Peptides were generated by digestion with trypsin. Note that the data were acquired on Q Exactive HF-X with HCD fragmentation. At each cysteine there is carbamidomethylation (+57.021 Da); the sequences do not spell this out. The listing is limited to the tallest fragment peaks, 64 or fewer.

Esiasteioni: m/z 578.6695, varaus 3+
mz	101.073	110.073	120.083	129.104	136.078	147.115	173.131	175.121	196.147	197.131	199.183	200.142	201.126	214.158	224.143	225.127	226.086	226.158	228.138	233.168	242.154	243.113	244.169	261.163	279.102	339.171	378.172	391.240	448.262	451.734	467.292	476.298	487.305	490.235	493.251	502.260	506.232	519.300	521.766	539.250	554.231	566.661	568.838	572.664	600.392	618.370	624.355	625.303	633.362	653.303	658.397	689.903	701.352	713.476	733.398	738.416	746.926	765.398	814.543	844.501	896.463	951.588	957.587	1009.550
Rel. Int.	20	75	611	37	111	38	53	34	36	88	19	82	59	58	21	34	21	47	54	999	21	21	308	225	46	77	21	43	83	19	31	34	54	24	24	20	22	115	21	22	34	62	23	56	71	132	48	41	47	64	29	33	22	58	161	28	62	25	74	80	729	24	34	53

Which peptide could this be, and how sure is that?
1. QLNLENAHTIIAQLR [99%]

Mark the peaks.
ion	m/z
b3-NH3	339.171
imm(H)	110.073
y5	600.392
y13++	746.926
a2	214.158
y6	713.476
precursor-H2O+++	572.664
y4	487.305
y11-H2O++	624.355
y11++	633.362
y8++	476.298
b2-NH3	225.127
y1	175.121
y12++	689.903
y8-H2O++	467.292
y13-NH3++	738.416
b7-H2O	765.398
y8	951.588
y10++	568.838
b2-H2O	224.143
b2	242.154
a1	101.073
b9-H2O++	502.260
b8-H2O++	451.734
Likely interfering peptide: FIYDVAGFPK (2+, m/z 578.81): y1 147.115, y2 244.169, b2 261.163, y3 391.240, y4 448.262, y5 519.300, y6 618.370, y7 733.398, y8 896.463, y9 1009.550